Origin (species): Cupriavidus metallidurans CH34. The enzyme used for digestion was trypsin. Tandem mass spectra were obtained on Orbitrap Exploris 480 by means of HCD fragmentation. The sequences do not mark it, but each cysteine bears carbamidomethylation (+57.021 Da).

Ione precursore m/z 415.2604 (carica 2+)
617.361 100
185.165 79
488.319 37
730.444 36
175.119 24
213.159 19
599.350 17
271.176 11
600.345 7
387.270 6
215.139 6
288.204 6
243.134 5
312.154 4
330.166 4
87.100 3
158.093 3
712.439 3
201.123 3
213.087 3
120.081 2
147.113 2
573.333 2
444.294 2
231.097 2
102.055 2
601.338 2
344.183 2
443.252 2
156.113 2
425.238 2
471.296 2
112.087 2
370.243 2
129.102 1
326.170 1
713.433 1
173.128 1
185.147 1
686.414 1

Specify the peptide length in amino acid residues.
Length: 7 residues.

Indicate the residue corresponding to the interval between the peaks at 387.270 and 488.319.
A residue mass of 101.048, that of threonine (T), matches the observed gap of 101.049.

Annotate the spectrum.
175.119 y1 +R | 288.204 y2 +L | 387.270 y3 +V | 488.319 y4 +T | 617.361 y5 +E | 730.444 y6 +L | 213.159 b2 +VL | 443.252 b4 +ET | 158.093 y1-17 | 271.176 y2-17 | 370.243 y3-17 | 471.296 y4-17 | 599.350 y5-18 | 712.439 y6-18 | 425.238 b4-18 | 185.165 a2 | 173.128 TV-28 internal | 201.123 TV internal | 213.087 ET-18 internal | 215.139 LE-28 internal | 231.097 ET internal | 243.134 LE internal | 312.154 ETV-18 internal | 326.170 LET-18 internal | 330.166 ETV internal | 344.183 LET internal | 102.055 imm. E | 112.087 imm. R-17

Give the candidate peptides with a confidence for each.
VLETVLR (secure, 99%)

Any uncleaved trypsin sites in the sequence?
No missed cleavages.

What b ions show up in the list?
b2 and b4.

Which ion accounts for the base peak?
The signal at m/z 617.361 corresponds to y5, namely the last 5 residues (ETVLR), charge 1+.

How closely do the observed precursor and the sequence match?
Theoretical m/z 415.2607; mass error -0.8 ppm.